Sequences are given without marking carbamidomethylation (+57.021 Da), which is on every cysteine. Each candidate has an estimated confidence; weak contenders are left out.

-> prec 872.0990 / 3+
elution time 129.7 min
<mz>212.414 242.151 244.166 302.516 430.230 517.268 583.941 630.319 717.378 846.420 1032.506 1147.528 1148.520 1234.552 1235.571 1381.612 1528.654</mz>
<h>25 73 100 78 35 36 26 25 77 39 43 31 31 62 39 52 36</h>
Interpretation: GIAVDPTVGYLFFSDWESLSGEPK, 90%
Mods: none | Molecular formula: C122H176N26O38 | Precursor error: +4.3 ppm | Intensity explained: 68% | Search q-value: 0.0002 | Protein's organism: Homo sapiens
Fragment annotation: 242.151: b3, 244.166: y2, 430.230: y4, 517.268: y5, 717.378: y7, 846.420: y8, 1032.506: y9, 1147.528: y10, 1234.552: y11, 1381.612: y12

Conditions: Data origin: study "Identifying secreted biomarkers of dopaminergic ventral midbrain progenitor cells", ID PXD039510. The sample derives from Homo sapiens. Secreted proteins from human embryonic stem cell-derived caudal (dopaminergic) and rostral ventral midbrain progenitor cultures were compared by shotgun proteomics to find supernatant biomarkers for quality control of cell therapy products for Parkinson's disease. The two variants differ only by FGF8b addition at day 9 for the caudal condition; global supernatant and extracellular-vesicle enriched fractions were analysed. Sample details: method: label-free LC-MS/MS, Q Exactive HF-X. The peptides result from digestion with trypsin. Fragmentation type: HCD.